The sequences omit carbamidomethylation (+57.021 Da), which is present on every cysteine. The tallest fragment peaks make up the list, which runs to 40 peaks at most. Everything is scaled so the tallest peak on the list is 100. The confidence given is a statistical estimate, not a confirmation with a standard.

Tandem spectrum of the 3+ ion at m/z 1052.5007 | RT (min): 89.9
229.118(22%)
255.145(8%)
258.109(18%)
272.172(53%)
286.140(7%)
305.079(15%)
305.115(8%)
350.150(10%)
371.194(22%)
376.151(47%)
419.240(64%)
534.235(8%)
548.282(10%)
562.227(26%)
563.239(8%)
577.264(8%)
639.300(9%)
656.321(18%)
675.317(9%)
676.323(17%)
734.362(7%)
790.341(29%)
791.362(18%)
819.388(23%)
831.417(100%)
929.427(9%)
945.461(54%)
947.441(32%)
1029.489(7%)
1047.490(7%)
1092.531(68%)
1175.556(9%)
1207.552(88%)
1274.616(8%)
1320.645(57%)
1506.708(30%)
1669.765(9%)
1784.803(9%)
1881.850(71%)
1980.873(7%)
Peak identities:
229.118 → internal ID
255.145 → y2-NH3
258.109 → b2
272.172 → y2
286.140 → internal IDG
350.150 → internal YW
371.194 → b3
376.151 → internal PDY
419.240 → y3
548.282 → y4
562.227 → internal PDYW
639.300 → b6-NH3
656.321 → b6
675.317 → internal PDYWL
734.362 → y5
790.341 → internal PDYWLD
819.388 → b7
831.417 → y6
929.427 → b8-H2O
945.461 → y7
947.441 → b8
1029.489 → b9-NH3
1092.531 → y8
1175.556 → b10
1207.552 → y9
1274.616 → b11
1320.645 → y10
1506.708 → y11
1669.765 → y12
1784.803 → y13
1881.850 → y14
First choice: QEIIDGYQVEVPDYWLDFNPWEFPR
Certainty: near certain
Modifications: none | Molecular formula: C150H203N33O43 | Monoisotopic mass: 3154.4713 Da | Precursor error: +2.9 ppm | Intensity explained: 91% | Bonds covered: 19 of 24 | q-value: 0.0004

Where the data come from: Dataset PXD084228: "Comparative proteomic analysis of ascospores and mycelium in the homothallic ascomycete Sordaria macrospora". Taxon: Sordaria macrospora. Experimental condition: genotype: wild type; medium: SWG medium. The enzyme used for digestion was trypsin. Fragment spectra were generated by HCD and measured on Q Exactive HF.